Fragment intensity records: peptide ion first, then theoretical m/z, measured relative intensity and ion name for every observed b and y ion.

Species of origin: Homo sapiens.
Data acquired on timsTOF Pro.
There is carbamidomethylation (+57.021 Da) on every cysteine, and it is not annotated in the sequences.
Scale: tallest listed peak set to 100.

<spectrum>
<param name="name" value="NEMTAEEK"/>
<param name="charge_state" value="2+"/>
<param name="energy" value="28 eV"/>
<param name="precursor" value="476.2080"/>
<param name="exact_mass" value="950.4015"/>
<mz>708.323 276.155 577.283 405.198 476.235</mz>
<intensity>100.0 91.5 68.4 44.7 14.5</intensity>
<ion>"y6" "y2" "y5" "y3" "y4"</ion>
</spectrum>

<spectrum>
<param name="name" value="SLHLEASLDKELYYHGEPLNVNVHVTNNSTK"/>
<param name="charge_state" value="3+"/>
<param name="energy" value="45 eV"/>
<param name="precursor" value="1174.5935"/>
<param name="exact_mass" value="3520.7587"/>
<mz>1278.646 664.326 993.484 738.378 451.266 900.452 563.278</mz>
<intensity>100.0 54.2 43.7 41.4 28.7 27.6 26.5</intensity>
<ion>"y22^2" "y6" "b17^2" "b7" "b4" "y8" "y5"</ion>
</spectrum>

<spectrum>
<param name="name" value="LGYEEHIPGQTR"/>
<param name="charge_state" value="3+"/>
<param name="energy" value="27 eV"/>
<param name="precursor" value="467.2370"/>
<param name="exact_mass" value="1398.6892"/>
<mz>558.299 643.810 469.246 808.442 671.383 461.247 729.320 937.485 1066.528 615.299</mz>
<intensity>100.0 44.1 42.4 41.0 40.4 31.7 27.9 27.2 22.8 16.2</intensity>
<ion>"y5" "y11^2" "y8^2" "y7" "y6" "y4" "b6" "y8" "y9" "y10^2"</ion>
</spectrum>

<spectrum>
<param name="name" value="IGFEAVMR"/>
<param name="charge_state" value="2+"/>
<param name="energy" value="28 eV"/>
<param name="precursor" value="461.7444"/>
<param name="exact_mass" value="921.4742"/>
<mz>809.397 476.265 405.228 605.308 752.376</mz>
<intensity>100.0 75.4 72.9 50.0 28.0</intensity>
<ion>"y7" "y4" "y3" "y5" "y6"</ion>
</spectrum>

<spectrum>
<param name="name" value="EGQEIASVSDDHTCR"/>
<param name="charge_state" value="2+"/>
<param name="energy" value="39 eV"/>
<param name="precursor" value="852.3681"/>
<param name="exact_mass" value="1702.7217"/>
<mz>315.130 335.150 1076.443 557.257 890.342 1147.480 444.173 1260.564 573.256 436.197 1131.480 989.411</mz>
<intensity>100.0 66.7 60.0 49.1 43.6 40.6 39.4 38.2 35.2 31.5 24.9 23.0</intensity>
<ion>"b3" "y2" "y9" "b5" "y7" "y10" "b4" "y11" "y4" "y3" "b11" "y8"</ion>
</spectrum>